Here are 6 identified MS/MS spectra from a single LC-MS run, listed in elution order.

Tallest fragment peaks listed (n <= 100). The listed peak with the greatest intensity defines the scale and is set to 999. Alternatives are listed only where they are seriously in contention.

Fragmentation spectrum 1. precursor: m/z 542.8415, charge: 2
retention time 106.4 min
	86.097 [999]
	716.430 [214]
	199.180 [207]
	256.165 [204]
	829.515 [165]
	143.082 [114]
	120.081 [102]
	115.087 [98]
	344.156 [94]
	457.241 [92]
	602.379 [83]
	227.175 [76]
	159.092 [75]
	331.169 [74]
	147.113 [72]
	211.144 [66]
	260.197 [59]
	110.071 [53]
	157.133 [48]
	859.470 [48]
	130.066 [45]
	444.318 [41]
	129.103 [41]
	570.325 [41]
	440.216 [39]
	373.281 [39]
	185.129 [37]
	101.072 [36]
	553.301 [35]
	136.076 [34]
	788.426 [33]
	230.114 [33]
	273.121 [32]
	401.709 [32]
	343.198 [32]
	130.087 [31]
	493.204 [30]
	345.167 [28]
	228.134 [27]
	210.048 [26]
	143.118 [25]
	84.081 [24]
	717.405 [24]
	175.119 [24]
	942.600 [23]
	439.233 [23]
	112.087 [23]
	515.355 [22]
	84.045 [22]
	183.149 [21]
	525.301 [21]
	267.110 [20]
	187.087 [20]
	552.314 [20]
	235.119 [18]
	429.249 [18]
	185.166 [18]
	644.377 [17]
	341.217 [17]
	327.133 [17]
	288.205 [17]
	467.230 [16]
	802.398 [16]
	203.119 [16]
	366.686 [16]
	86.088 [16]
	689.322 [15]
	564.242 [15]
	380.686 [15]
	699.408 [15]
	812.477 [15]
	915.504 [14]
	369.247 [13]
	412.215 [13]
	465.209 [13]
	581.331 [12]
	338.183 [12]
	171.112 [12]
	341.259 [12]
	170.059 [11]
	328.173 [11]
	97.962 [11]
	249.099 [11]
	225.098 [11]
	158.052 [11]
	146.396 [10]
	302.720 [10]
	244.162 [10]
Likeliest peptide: AAIINSAALLK, 99%
Neutral mass: 1083.668 Da
Peak annotations: {"84.081": "imm. K-NH3", "86.097": "imm. L/I", "115.087": "a2", "129.103": "y1-H2O", "130.087": "y1-NH3", "143.082": "b2", "147.113": "y1", "157.133": "int. AI-CO", "185.129": "int. AI", "199.180": "int. II-CO", "227.175": "int. II", "228.134": "int. IN", "230.114": "int. SAA", "256.165": "b3", "260.197": "y2", "273.121": "int. NSA", "341.217": "int. IIN", "343.198": "int. SAAL", "344.156": "int. NSAA", "369.247": "b4", "373.281": "y3", "444.318": "y4", "515.355": "y5", "552.314": "b6-H2O", "553.301": "b6-NH3", "570.325": "b6", "699.408": "y7-NH3", "716.430": "y7", "829.515": "y8", "942.600": "y9"}

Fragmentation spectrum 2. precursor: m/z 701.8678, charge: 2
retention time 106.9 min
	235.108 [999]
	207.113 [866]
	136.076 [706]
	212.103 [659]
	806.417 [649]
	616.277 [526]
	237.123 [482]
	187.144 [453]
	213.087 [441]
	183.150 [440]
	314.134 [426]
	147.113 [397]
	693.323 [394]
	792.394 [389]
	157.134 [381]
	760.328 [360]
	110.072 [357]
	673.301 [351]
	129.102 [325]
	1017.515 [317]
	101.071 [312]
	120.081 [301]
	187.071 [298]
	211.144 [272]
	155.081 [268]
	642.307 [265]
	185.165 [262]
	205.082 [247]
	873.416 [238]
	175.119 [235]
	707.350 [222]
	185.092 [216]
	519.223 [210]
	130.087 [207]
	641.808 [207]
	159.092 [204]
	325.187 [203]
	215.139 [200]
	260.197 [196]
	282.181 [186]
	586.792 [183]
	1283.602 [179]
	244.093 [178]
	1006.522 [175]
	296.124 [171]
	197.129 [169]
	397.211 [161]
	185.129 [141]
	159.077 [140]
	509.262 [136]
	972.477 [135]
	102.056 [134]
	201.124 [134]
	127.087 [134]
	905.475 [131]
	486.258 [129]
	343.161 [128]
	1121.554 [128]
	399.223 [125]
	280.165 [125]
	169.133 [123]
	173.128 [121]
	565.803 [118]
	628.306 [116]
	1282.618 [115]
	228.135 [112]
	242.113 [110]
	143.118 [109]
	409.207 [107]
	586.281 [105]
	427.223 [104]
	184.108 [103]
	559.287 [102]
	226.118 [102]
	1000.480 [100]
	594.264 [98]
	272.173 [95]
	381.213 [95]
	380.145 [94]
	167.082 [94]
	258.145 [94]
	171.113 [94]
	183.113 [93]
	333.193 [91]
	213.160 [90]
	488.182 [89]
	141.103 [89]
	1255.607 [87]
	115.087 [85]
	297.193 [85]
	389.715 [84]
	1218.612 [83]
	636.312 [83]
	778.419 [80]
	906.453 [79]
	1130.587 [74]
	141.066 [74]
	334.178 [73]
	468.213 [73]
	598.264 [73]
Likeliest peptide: ALPDTIVGC(+57.02)TDLK, 90%
Neutral mass: 1401.721 Da
Peak annotations: {"129.102": "y1-H2O", "130.087": "y1-NH3", "147.113": "y1", "157.134": "a2", "185.129": "b2", "260.197": "y2", "282.181": "b3", "397.211": "b4", "636.312": "y5", "693.323": "y6", "792.394": "y7", "905.475": "y8", "1006.522": "y9", "1121.554": "y10", "1218.612": "y11"}

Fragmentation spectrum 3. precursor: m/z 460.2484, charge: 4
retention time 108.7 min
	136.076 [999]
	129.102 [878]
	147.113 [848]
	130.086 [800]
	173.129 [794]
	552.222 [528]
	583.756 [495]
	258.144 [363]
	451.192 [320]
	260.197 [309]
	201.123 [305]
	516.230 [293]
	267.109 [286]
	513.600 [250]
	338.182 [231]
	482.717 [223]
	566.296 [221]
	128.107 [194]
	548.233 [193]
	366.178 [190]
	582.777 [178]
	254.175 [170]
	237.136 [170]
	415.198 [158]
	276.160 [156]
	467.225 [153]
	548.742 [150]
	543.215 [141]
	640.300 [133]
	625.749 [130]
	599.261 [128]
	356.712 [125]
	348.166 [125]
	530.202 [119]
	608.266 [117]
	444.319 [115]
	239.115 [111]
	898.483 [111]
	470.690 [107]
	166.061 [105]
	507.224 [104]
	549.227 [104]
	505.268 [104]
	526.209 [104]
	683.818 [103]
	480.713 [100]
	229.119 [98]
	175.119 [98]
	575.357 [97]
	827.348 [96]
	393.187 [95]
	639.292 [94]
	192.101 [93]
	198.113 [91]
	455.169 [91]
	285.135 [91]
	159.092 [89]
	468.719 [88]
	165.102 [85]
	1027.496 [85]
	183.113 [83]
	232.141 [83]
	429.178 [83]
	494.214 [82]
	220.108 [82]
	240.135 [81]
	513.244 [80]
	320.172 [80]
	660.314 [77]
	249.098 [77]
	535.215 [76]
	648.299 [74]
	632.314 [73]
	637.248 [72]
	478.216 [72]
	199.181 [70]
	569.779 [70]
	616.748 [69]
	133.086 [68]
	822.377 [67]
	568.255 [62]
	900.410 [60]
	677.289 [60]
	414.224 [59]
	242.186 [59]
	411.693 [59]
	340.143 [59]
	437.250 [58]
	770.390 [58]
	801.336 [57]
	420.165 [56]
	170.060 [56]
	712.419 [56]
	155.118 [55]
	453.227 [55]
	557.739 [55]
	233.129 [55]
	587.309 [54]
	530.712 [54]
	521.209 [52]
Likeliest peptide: VTVHEVFQADHMAILK, 99%
Neutral mass: 1836.964 Da
Peak annotations: {"129.102": "y1-H2O", "130.086": "y1-NH3", "147.113": "y1", "173.129": "a2", "183.113": "b2-H2O", "201.123": "b2", "242.186": "y2-H2O", "260.197": "y2", "320.172": "int. TVH-H2O", "338.182": "int. TVH", "340.143": "int. HMA", "348.166": "int. VHE-H2O", "356.712": "y6 2+", "366.178": "int. VHE", "414.224": "y7 2+", "437.250": "b4", "444.319": "y4", "453.227": "int. HMAI", "455.169": "int. ADHM", "467.225": "int. TVHE", "513.244": "int. HEVF", "513.600": "y13 3+", "566.296": "b5", "575.357": "y5", "587.309": "y10 2+", "632.314": "b11 2+", "712.419": "y6", "898.483": "y8"}

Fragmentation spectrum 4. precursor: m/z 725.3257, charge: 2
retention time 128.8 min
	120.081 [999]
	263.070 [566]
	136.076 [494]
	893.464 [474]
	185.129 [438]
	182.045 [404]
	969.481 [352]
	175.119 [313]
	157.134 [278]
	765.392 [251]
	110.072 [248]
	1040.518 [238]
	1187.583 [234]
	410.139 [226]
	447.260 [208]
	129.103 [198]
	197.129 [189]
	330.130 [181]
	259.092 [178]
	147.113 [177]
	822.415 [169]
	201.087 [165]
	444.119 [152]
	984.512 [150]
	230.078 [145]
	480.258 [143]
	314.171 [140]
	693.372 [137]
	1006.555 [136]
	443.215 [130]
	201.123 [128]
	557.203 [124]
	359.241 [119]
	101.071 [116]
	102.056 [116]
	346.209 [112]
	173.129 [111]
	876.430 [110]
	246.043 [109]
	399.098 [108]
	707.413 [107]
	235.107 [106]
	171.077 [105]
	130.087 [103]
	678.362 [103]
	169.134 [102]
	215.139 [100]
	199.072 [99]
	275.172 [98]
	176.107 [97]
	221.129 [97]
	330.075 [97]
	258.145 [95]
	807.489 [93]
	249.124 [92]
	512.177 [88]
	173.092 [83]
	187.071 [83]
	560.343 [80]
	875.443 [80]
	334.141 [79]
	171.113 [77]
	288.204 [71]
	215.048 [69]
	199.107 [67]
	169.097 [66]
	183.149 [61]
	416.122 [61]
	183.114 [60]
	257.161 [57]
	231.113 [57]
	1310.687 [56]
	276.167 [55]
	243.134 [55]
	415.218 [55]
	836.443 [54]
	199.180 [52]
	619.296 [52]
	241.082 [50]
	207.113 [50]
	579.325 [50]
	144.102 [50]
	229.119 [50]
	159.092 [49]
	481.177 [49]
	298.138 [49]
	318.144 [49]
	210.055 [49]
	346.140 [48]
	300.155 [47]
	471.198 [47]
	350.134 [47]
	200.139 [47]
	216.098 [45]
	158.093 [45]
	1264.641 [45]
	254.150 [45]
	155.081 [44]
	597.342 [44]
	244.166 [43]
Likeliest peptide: DM(+15.99)FAFENVGFTR, 99%
Neutral mass: 1448.637 Da
Peak annotations: {"102.056": "imm. E", "120.081": "imm. F", "158.093": "y1-NH3", "175.119": "y1", "199.072": "b2-CH4SO", "263.070": "b2", "276.167": "y2", "346.140": "b3-CH4SO", "410.139": "b3", "480.258": "y4", "481.177": "b4", "579.325": "y5", "693.372": "y6", "822.415": "y7", "969.481": "y8", "1040.518": "y9", "1187.583": "y10"}
Probable co-eluting peptide: IAEEIGEFLTAQK, charge 2, m/z 724.89; its peaks: y1 147.113, b2 185.129, y2 275.172, b3 314.171, y3 346.209, b4 443.215, y4 447.260, y5 560.343, y6 707.413, y9 1006.555, y11 1264.641

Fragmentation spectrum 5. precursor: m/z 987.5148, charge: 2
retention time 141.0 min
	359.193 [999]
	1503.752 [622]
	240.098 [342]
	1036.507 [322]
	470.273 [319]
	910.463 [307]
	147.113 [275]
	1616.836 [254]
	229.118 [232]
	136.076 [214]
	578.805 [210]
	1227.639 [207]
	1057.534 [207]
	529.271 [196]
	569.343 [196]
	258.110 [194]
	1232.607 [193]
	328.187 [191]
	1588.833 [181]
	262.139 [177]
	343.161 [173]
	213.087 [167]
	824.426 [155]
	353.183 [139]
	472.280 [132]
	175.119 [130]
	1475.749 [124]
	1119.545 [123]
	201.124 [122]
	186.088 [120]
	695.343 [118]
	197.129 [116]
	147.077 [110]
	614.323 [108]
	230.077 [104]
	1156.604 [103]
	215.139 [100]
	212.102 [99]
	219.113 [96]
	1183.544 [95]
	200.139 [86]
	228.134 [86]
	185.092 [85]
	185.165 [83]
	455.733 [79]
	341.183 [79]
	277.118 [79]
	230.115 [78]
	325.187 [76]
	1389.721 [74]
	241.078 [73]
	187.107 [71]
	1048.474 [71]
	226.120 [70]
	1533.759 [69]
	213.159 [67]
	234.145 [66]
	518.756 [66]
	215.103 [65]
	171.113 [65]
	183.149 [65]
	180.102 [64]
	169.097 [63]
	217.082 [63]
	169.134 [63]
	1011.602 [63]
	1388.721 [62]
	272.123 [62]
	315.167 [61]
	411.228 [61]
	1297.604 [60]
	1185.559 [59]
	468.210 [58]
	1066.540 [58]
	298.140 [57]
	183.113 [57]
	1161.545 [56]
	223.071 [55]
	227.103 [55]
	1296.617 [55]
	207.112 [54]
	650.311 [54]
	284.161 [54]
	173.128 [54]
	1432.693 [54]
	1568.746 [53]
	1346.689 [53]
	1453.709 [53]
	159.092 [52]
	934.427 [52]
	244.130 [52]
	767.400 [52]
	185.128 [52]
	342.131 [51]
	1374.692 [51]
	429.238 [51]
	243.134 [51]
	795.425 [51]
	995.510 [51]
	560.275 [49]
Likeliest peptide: IDVLTSIALNHFEDATSK, 90%
Neutral mass: 1973.015 Da
Peak annotations: {"147.113": "y1", "201.124": "a2", "229.118": "b2", "234.145": "y2", "328.187": "b3", "650.311": "y6", "934.427": "y8", "1048.474": "y9", "1161.545": "y10", "1232.607": "y11", "1432.693": "y13", "1533.759": "y14"}

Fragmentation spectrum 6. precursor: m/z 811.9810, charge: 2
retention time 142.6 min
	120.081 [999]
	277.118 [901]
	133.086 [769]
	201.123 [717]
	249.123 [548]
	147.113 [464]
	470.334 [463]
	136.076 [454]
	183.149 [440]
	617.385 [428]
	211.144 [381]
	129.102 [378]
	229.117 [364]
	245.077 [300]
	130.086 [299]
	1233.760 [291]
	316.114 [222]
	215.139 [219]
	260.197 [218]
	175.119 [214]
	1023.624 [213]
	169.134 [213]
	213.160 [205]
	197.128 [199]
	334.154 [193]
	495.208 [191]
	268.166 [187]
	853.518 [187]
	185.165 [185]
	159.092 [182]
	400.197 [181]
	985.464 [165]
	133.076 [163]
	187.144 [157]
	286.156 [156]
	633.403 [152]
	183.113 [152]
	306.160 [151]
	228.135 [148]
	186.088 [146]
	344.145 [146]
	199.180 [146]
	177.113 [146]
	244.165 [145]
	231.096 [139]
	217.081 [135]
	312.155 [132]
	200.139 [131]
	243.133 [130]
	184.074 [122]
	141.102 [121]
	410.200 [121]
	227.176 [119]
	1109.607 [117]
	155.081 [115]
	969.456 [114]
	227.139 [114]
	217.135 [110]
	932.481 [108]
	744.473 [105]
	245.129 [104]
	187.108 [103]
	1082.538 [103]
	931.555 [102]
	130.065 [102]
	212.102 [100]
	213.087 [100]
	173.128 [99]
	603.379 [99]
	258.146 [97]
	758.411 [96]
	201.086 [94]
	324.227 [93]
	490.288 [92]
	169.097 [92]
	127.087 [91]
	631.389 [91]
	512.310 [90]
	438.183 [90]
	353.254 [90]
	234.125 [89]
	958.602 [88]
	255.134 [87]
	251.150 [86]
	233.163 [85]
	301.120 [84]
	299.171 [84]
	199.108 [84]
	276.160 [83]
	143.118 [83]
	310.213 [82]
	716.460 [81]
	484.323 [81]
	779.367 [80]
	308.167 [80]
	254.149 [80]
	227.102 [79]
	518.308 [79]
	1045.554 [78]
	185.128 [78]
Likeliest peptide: FELPIGIHLLTLEK, 99%
Neutral mass: 1621.947 Da
Peak annotations: {"120.081": "imm. F", "129.102": "y1-H2O", "130.086": "y1-NH3", "147.113": "y1", "249.123": "a2", "258.146": "y2-H2O", "268.166": "int. PIG", "276.160": "y2", "277.118": "b2", "324.227": "int. LPI", "490.288": "y4", "512.310": "y9 2+", "518.308": "int. PIGIH", "603.379": "y5", "617.385": "y11 2+", "716.460": "y6", "853.518": "y7", "1023.624": "y9", "1233.760": "y11"}

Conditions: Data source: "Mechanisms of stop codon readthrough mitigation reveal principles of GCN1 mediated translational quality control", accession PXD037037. Species listed for the study: Caenorhabditis elegans and Homo sapiens. Proteins were proteolysed with trypsin. The instrument was Q Exactive HF, and the fragmentation method was HCD.